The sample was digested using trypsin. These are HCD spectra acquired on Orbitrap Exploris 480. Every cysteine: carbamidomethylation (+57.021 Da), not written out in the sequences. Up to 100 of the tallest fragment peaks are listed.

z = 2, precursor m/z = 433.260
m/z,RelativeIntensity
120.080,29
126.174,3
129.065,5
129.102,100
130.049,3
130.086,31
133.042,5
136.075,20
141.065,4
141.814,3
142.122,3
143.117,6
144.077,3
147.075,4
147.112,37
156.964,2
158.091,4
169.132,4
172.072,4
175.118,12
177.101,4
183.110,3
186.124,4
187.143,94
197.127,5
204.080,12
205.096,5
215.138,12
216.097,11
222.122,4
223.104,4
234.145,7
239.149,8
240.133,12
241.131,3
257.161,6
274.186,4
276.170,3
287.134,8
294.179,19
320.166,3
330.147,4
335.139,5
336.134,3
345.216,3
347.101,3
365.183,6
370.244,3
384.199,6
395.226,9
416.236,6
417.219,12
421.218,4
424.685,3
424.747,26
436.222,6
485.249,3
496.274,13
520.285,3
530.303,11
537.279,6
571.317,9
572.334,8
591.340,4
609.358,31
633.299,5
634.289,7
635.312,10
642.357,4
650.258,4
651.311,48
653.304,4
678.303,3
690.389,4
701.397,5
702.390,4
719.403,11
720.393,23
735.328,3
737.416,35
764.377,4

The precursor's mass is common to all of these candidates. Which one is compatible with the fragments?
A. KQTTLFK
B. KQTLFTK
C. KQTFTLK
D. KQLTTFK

Option D, KQLTTFK. The counts of b and y ions that match are 7 for A, 6 for B, 5 for C and 10 for D.

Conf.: very strong, 99%
Peak identities:
ion	m/z
immonium F	120.08
y1-H2O	129.10
y1-NH3	130.09
y1	147.11
b2-H2O	239.15
b2-NH3	240.13
b2	257.16
y2-H2O	276.17
y2	294.18
b3	370.24
y3	395.23
prec-NH3++	424.75
y4	496.27
b5	572.33
y5-H2O	591.34
y5	609.36
b6-H2O	701.40
b6	719.40
y6-NH3	720.39
y6	737.42